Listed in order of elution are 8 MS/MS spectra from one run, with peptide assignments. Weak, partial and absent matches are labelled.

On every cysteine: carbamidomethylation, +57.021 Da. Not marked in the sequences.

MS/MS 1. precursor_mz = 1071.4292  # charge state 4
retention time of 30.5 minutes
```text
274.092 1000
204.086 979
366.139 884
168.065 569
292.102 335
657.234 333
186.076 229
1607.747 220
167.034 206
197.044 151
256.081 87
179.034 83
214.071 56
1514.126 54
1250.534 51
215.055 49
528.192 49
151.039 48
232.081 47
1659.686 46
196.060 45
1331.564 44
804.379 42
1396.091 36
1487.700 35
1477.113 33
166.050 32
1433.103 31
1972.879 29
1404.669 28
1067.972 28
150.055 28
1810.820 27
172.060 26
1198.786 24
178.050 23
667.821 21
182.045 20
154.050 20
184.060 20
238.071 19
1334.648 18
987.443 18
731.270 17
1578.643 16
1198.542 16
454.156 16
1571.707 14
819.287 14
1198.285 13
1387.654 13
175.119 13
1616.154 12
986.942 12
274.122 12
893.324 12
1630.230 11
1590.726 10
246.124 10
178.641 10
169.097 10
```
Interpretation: no reliable match
Neutral mass: 4281.688 Da

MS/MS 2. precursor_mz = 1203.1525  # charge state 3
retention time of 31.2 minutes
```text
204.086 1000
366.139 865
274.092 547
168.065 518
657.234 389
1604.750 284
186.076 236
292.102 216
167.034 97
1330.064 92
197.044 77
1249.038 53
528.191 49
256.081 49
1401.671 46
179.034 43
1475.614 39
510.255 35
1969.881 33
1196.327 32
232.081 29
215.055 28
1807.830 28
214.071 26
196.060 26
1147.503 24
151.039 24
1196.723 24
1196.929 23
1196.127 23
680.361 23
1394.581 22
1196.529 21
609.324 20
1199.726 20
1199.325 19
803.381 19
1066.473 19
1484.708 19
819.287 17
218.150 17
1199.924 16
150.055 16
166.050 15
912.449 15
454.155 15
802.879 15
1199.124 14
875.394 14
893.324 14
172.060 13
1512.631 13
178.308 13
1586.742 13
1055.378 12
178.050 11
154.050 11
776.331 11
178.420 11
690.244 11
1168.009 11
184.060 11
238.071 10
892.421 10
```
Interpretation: FLN(+2204.77)DTMAVYEAK at M+1 0.90
Molecular formula: C147H232N20O81S
Neutral mass: 3606.436 Da (M+1 peak)
Annotated peaks:
```text
204.086 1000 ox HexNAc
366.139 865 ox HexHexNAc
274.092 547 ox NeuAc-H2O
168.065 518 ox HexNAc-2H2O
657.234 389 ox HexHexNAcNeuAc
1604.750 284 Y1
186.076 236 ox HexNAc-H2O
292.102 216 ox NeuAc
167.034 97 unassigned
1330.064 92 unassigned
197.044 77 unassigned
1249.038 53 unassigned
528.191 49 ox Hex2HexNAc
256.081 49 unassigned
1401.671 46 Y0
179.034 43 unassigned
1475.614 39 unassigned
510.255 35 y4
1969.881 33 Y3
1196.327 32 unassigned
232.081 29 unassigned
215.055 28 unassigned
1807.830 28 Y2
214.071 26 unassigned
196.060 26 unassigned
1147.503 24 Y5++
151.039 24 unassigned
1196.723 24 unassigned
1196.929 23 unassigned
1196.127 23 unassigned
680.361 23 y6
1394.581 22 unassigned
1196.529 21 unassigned
609.324 20 y5
1199.726 20 unassigned
1199.325 19 unassigned
803.381 19 Y1++ M+1
1066.473 19 Y4++
1484.708 19 unassigned
819.287 17 unassigned
218.150 17 y2
1199.924 16 unassigned
150.055 16 unassigned
166.050 15 unassigned
912.449 15 y8
454.155 15 unassigned
802.879 15 Y1++
1199.124 14 unassigned
875.394 14 b8-NH3
893.324 14 unassigned
172.060 13 unassigned
1512.631 13 unassigned
178.308 13 unassigned
1586.742 13 unassigned
1055.378 12 unassigned
178.050 11 unassigned
154.050 11 unassigned
776.331 11 b7-NH3
178.420 11 unassigned
690.244 11 unassigned
1168.009 11 unassigned
184.060 11 unassigned
238.071 10 unassigned
892.421 10 b8
```

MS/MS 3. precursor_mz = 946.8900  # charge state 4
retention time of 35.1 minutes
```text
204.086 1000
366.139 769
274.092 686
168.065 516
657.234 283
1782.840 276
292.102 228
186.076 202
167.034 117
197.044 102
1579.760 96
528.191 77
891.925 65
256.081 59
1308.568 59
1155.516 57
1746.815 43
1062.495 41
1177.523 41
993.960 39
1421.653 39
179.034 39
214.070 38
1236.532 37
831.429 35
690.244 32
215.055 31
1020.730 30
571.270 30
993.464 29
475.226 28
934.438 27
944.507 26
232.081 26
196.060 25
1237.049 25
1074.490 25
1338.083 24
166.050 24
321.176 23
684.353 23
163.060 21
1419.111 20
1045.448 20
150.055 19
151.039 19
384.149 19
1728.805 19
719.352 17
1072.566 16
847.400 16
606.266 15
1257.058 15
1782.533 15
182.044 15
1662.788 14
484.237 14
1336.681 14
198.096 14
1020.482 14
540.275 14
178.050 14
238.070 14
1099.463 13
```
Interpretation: N(+2204.77)ETYQLFLSYSSK 0.90
Molecular formula: C156H242N22O85
Neutral mass: 3783.531 Da
Annotated peaks:
```text
204.086 1000 ox HexNAc
366.139 769 ox HexHexNAc
274.092 686 ox NeuAc-H2O
168.065 516 ox HexNAc-2H2O
657.234 283 ox HexHexNAcNeuAc
1782.840 276 Y1
292.102 228 ox NeuAc
186.076 202 ox HexNAc-H2O
167.034 117 unassigned
197.044 102 unassigned
1579.760 96 Y0
528.191 77 ox Hex2HexNAc
891.925 65 Y1++
256.081 59 unassigned
1308.568 59 unassigned
1155.516 57 Y4++
1746.815 43 unassigned
1062.495 41 unassigned
1177.523 41 unassigned
993.960 39 Y2++ M+1
1421.653 39 unassigned
179.034 39 unassigned
214.070 38 unassigned
1236.532 37 Y5++
831.429 35 y7
690.244 32 unassigned
215.055 31 unassigned
1020.730 30 unassigned
571.270 30 y5
993.464 29 Y2++
475.226 28 unassigned
934.438 27 unassigned
944.507 26 y8
232.081 26 unassigned
196.060 25 unassigned
1237.049 25 unassigned
1074.490 25 Y3++
1338.083 24 unassigned
166.050 24 unassigned
321.176 23 y3
684.353 23 y6
163.060 21 unassigned
1419.111 20 unassigned
1045.448 20 unassigned
150.055 19 unassigned
151.039 19 unassigned
384.149 19 unassigned
1728.805 19 unassigned
719.352 17 unassigned
1072.566 16 y9
847.400 16 unassigned
606.266 15 unassigned
1257.058 15 unassigned
1782.533 15 unassigned
182.044 15 unassigned
1662.788 14 unassigned
484.237 14 y4
1336.681 14 y11
198.096 14 unassigned
1020.482 14 unassigned
540.275 14 unassigned
178.050 14 unassigned
238.070 14 unassigned
1099.463 13 unassigned
```

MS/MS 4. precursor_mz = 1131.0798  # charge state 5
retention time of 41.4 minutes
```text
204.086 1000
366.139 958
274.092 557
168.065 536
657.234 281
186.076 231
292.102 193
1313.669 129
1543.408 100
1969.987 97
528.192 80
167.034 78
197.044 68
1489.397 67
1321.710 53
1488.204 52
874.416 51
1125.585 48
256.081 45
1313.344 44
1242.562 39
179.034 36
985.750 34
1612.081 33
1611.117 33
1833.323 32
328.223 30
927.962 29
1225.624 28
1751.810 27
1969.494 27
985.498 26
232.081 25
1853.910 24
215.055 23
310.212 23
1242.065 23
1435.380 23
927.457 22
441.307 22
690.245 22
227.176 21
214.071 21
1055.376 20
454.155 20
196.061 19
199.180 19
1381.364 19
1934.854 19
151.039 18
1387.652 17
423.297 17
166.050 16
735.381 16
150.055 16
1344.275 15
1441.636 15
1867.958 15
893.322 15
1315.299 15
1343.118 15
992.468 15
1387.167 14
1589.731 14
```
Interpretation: no reliable match
Neutral mass: 5650.363 Da

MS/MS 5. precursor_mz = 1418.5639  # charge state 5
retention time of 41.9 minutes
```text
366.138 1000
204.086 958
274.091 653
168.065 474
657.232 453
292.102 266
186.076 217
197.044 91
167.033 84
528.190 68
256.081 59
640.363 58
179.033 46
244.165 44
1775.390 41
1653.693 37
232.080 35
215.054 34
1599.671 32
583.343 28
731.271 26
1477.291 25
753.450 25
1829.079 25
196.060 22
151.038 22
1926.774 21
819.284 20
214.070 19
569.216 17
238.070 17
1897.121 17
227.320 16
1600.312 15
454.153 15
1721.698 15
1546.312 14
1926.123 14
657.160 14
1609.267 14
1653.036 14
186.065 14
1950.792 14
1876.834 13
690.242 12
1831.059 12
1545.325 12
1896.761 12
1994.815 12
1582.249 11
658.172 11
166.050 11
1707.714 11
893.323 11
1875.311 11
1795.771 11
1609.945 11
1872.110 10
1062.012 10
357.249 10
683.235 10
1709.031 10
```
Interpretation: none found
Neutral mass: 7087.783 Da

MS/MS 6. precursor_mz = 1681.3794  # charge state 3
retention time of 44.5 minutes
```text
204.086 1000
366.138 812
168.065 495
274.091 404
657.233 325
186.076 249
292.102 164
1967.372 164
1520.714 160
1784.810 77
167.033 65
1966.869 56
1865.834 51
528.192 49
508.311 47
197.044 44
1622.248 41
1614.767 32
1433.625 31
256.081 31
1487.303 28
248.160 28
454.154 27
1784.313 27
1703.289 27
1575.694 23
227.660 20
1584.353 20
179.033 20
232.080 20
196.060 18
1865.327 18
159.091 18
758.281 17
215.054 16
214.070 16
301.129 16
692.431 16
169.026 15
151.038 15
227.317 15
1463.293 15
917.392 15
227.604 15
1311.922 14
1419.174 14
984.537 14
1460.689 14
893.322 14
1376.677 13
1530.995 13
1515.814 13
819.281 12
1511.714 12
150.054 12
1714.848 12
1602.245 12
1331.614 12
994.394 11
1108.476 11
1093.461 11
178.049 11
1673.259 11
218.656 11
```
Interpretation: WN(+2204.77)ITMESYVVHTNYDEYAIFLTK 0.90
Molecular formula: C216H325N35O100S
Neutral mass: 5041.116 Da
Annotated peaks:
```text
204.086 1000 ox HexNAc
366.138 812 ox HexHexNAc
168.065 495 ox HexNAc-2H2O
274.091 404 ox NeuAc-H2O
657.233 325 ox HexHexNAcNeuAc
186.076 249 ox HexNAc-H2O
292.102 164 ox NeuAc
1967.372 164 unassigned
1520.714 160 Y1++
1784.810 77 Y4++ M+1
167.033 65 unassigned
1966.869 56 unassigned
1865.834 51 Y5++ M+1
528.192 49 ox Hex2HexNAc
508.311 47 y4
197.044 44 unassigned
1622.248 41 Y2++
1614.767 32 y13
1433.625 31 unassigned
256.081 31 unassigned
1487.303 28 unassigned
248.160 28 y2
454.154 27 unassigned
1784.313 27 Y4++
1703.289 27 Y3++
1575.694 23 unassigned
227.660 20 unassigned
1584.353 20 unassigned
179.033 20 unassigned
232.080 20 unassigned
196.060 18 unassigned
1865.327 18 Y5++
159.091 18 imm(W)
758.281 17 unassigned
215.054 16 unassigned
214.070 16 unassigned
301.129 16 b2
692.431 16 y6
169.026 15 unassigned
151.038 15 unassigned
227.317 15 unassigned
1463.293 15 unassigned
917.392 15 unassigned
227.604 15 unassigned
1311.922 14 unassigned
1419.174 14 Y0++
984.537 14 y8
1460.689 14 y12-NH3
893.322 14 unassigned
1376.677 13 y11
1530.995 13 unassigned
1515.814 13 unassigned
819.281 12 unassigned
1511.714 12 unassigned
150.054 12 unassigned
1714.848 12 unassigned
1602.245 12 unassigned
1331.614 12 unassigned
994.394 11 unassigned
1108.476 11 unassigned
1093.461 11 unassigned
178.049 11 unassigned
1673.259 11 unassigned
218.656 11 unassigned
```

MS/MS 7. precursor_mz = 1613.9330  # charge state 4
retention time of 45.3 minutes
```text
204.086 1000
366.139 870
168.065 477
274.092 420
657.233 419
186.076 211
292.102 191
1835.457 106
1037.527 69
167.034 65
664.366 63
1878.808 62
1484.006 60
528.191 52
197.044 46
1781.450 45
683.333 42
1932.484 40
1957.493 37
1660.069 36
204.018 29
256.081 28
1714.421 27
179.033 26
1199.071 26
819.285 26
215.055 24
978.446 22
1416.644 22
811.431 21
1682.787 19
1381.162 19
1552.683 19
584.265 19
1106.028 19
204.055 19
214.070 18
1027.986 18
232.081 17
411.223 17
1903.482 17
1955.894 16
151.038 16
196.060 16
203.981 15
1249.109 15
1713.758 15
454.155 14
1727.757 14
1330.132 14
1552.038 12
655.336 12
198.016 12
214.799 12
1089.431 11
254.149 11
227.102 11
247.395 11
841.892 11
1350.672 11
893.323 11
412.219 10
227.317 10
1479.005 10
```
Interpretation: GDSGGPLVCMDANN(+2204.77)VTYVWGVVSWGENCGKPEFPGVYTK at M+1 0.90
Molecular formula: C272H412N54O120S3
Neutral mass: 6451.703 Da (M+1 peak)
Annotated peaks:
```text
204.086 1000 ox HexNAc
366.139 870 ox HexHexNAc
168.065 477 ox HexNAc-2H2O
274.092 420 ox NeuAc-H2O
657.233 419 ox HexHexNAcNeuAc
186.076 211 ox HexNAc-H2O
292.102 191 ox NeuAc
1835.457 106 unassigned
1037.527 69 y9
167.034 65 unassigned
664.366 63 y6
1878.808 62 unassigned
1484.006 60 Y1+++
528.191 52 ox Hex2HexNAc
197.044 46 unassigned
1781.450 45 unassigned
683.333 42 b8
1932.484 40 unassigned
1957.493 37 unassigned
1660.069 36 unassigned
204.018 29 unassigned
256.081 28 unassigned
1714.421 27 unassigned
179.033 26 unassigned
1199.071 26 y21++
819.285 26 unassigned
215.055 24 unassigned
978.446 22 y17++
1416.644 22 unassigned
811.431 21 y7
1682.787 19 y15
1381.162 19 unassigned
1552.683 19 unassigned
584.265 19 b7
1106.028 19 y20++
204.055 19 unassigned
214.070 18 unassigned
1027.986 18 y18++
232.081 17 unassigned
411.223 17 y3
1903.482 17 unassigned
1955.894 16 y17
151.038 16 unassigned
196.060 16 unassigned
203.981 15 unassigned
1249.109 15 unassigned
1713.758 15 Y5+++
454.155 14 unassigned
1727.757 14 unassigned
1330.132 14 y23++
1552.038 12 unassigned
655.336 12 a8
198.016 12 unassigned
214.799 12 unassigned
1089.431 11 b11
254.149 11 internal PGV
227.102 11 internal PE
247.395 11 unassigned
841.892 11 y15++
1350.672 11 unassigned
893.323 11 unassigned
412.219 10 internal GKPE
227.317 10 unassigned
1479.005 10 unassigned
```

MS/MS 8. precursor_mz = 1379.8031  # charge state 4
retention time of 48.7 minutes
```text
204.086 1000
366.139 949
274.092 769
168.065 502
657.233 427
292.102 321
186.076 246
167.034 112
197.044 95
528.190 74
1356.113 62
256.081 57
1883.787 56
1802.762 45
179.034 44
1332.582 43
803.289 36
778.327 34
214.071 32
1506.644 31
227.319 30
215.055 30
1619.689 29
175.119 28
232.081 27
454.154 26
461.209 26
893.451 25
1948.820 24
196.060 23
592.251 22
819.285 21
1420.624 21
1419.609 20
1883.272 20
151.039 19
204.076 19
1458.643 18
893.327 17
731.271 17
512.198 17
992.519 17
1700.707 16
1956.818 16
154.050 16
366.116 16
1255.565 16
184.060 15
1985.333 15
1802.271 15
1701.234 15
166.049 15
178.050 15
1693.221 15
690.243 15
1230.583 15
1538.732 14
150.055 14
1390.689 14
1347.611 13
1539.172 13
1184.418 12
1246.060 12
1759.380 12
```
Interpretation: QLEEFLN(+3007.06)QSSPFYFWMNGDR at M+1 0.90
Molecular formula: C230H344N36O117S
Neutral mass: 5515.183 Da (M+1 peak)
Annotated peaks:
```text
204.086 1000 ox HexNAc
366.139 949 ox HexHexNAc
274.092 769 ox NeuAc-H2O
168.065 502 ox HexNAc-2H2O
657.233 427 ox HexHexNAcNeuAc
292.102 321 ox NeuAc
186.076 246 ox HexNAc-H2O
167.034 112 unassigned
197.044 95 unassigned
528.190 74 ox Hex2HexNAc
1356.113 62 Y1++
256.081 57 unassigned
1883.787 56 unassigned
1802.762 45 unassigned
179.034 44 unassigned
1332.582 43 y10
803.289 36 unassigned
778.327 34 y6
214.071 32 unassigned
1506.644 31 y12
227.319 30 unassigned
215.055 30 unassigned
1619.689 29 Y4++
175.119 28 y1
232.081 27 unassigned
454.154 26 unassigned
461.209 26 y4
893.451 25 unassigned
1948.820 24 unassigned
196.060 23 unassigned
592.251 22 y5
819.285 21 unassigned
1420.624 21 y11 M+1
1419.609 20 y11
1883.272 20 unassigned
151.039 19 unassigned
204.076 19 unassigned
1458.643 18 unassigned
893.327 17 unassigned
731.271 17 unassigned
512.198 17 ox HexHexNAcFuc
992.519 17 unassigned
1700.707 16 unassigned
1956.818 16 unassigned
154.050 16 unassigned
366.116 16 unassigned
1255.565 16 unassigned
184.060 15 unassigned
1985.333 15 unassigned
1802.271 15 unassigned
1701.234 15 unassigned
166.049 15 unassigned
178.050 15 unassigned
1693.221 15 unassigned
690.243 15 unassigned
1230.583 15 unassigned
1538.732 14 unassigned
150.055 14 unassigned
1390.689 14 unassigned
1347.611 13 unassigned
1539.172 13 unassigned
1184.418 12 unassigned
1246.060 12 unassigned
1759.380 12 unassigned
```

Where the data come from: The sample: material: plasma. Cleavage enzyme: trypsin. Fragmentation technique: HCD.